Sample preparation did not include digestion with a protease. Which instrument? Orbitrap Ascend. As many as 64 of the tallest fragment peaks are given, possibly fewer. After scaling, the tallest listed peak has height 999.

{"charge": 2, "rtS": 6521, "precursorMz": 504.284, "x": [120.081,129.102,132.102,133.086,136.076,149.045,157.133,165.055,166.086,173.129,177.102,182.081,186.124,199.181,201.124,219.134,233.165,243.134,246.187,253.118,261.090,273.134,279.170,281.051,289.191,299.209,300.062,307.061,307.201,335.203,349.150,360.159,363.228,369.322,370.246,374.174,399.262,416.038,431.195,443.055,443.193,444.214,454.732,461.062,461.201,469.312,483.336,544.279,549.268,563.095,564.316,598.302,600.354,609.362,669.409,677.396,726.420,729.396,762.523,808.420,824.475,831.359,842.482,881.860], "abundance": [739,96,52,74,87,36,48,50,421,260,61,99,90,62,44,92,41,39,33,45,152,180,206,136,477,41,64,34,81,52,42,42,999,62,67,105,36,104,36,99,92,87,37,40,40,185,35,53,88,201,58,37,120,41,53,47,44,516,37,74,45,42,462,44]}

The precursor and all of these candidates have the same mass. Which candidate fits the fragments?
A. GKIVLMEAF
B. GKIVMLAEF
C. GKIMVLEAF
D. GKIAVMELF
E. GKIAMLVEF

D, sequence GKIAVMELF. In terms of matched b and y ions, the counts are 4 for A, 4 for B, 4 for C, 9 for D and 5 for E.

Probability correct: 0.99
Peak identities:
ion	m/z
y1	166.086
y2	279.170
b2	186.124
b3	299.209
b4	370.246
b5	469.312
b6	600.354
b7	729.396
b8	842.482
b8-H2O	824.475
int(VME)	360.159
int(MEL)	374.174
int(AVME)	431.195
imm. F	120.081